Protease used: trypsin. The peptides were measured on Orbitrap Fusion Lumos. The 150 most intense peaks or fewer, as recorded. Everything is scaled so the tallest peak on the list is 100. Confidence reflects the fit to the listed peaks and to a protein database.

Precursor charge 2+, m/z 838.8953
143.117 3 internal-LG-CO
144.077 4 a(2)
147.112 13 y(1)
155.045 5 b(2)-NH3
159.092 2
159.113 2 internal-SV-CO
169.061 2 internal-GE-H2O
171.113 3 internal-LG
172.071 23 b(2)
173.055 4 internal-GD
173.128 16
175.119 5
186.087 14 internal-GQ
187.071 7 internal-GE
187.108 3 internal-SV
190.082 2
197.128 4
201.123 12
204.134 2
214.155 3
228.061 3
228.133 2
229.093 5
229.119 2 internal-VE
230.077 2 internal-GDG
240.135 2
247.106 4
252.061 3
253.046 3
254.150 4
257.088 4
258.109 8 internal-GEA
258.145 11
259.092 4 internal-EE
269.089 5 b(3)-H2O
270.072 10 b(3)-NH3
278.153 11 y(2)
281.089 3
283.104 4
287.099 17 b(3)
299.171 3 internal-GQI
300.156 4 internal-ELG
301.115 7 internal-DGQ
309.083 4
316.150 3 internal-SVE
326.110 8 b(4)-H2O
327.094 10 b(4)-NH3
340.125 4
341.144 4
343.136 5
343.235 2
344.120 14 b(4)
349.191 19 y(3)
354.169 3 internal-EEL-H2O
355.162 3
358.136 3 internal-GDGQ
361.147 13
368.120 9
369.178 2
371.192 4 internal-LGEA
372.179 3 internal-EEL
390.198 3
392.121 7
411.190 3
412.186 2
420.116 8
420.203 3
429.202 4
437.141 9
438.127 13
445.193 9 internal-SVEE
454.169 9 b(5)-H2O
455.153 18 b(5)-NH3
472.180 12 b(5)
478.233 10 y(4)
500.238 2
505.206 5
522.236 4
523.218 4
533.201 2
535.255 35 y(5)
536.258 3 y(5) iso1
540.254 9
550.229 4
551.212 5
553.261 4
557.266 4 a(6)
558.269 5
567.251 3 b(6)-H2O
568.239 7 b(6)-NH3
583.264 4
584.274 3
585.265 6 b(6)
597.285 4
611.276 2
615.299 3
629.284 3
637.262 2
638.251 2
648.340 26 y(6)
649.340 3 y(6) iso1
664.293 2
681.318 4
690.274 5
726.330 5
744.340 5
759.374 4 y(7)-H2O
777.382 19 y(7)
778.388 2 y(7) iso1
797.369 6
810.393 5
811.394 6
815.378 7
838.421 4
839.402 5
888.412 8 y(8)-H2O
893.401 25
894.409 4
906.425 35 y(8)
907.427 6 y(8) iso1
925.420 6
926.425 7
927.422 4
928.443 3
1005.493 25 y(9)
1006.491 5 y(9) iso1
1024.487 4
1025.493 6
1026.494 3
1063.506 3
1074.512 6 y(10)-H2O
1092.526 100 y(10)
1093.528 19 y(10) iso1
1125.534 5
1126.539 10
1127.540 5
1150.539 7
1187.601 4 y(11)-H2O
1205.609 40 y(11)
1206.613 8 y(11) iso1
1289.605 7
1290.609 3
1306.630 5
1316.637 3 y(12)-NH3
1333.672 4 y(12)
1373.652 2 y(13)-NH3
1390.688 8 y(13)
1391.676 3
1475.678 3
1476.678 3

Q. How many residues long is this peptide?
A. Its length is 16 residues.

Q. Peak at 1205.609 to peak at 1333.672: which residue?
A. The spacing of 128.063 matches glutamine (Q), whose residue mass is 128.059.

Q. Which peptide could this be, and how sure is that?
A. NGDGQISVEELGEAMK
Assignment confidence: 99%
Another precursor seems to contribute: SLGEYTVDQVYGGMR [z=2] - 175.119 = y(1), 201.123 = b(2), 258.145 = b(3), 420.203 = y(4), 583.264 = y(5), 810.393 = y(7), 925.420 = y(8), 1024.487 = y(9), 1125.534 = y(10)